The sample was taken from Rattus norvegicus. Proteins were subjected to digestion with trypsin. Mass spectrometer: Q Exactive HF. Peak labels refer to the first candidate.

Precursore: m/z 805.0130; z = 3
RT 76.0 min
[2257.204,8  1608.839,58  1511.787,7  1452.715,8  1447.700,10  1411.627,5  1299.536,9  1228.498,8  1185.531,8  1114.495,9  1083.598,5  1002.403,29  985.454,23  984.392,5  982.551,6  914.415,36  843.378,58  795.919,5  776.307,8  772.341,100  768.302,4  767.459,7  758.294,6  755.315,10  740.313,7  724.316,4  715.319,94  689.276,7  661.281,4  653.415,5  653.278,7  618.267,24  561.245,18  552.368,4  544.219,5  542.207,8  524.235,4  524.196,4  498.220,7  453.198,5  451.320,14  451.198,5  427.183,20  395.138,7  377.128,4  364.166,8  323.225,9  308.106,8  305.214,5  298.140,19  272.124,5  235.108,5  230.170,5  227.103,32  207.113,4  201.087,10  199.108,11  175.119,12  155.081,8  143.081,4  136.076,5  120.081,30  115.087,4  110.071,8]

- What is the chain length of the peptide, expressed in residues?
  Length: 22 residues.

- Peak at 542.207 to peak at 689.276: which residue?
  The peaks are 147.069 apart, matching phenylalanine (F) with residue mass 147.068.

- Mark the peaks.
  175.119 -> y1 +R | 561.245 -> y4 +PC(cam)E | 618.267 -> y5 +G | 715.319 -> y6 +P | 772.341 -> y7 +G | 843.378 -> y8 +A | 914.415 -> y9 +A | 985.454 -> y10 +A | 1114.495 -> y11 +E | 1185.531 -> y12 +A | 1411.627 -> y14 +PE | 235.108 -> b2 +FS | 542.207 -> b4 +FC(cam) | 689.276 -> b5 +F | 776.307 -> b6 +S | 1002.403 -> b8 +PE | 1228.498 -> b10 +PE | 1299.536 -> b11 +A | 544.219 -> y4-NH3 | 272.124 -> y4-H2O^2+ | 755.315 -> y7-NH3 | 364.166 -> b3-H2O | 524.196 -> b4-H2O | 758.294 -> b6-H2O | 984.392 -> b8-H2O | 207.113 -> a2 | 661.281 -> a5 | 115.087 -> int. AA-CO | 143.081 -> int. AA | 155.081 -> int. GP | 199.108 -> int. PE-CO | 201.087 -> int. EA | 227.103 -> int. PE | 298.140 -> int. PEA | 308.106 -> int. FC(cam) | 377.128 -> int. SFC(cam)-H2O | 395.138 -> int. SFC(cam) | 427.183 -> int. EPEA | 453.198 -> int. PEPE | 498.220 -> int. PEAEA | 524.235 -> int. PEPEA | 653.278 -> int. PEPEAE | 120.081 -> F immonium

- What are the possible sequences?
  1. FSFC(cam)FSPEPEAEAAAGPGPC(cam)ER (prob. 99%)

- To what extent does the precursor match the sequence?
  The mass error is +0.9 ppm, as the calculated m/z is 805.0123.

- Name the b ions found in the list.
  b2, b4, b5, b6, b8, b10 and b11.

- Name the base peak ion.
  m/z 772.341 is due to y7, that is, the last 7 residues (GPGPCER), charge 1+.

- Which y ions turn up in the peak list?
  y1, y4, y5, y6, y7, y8, y9, y10, y11, y12 and y14.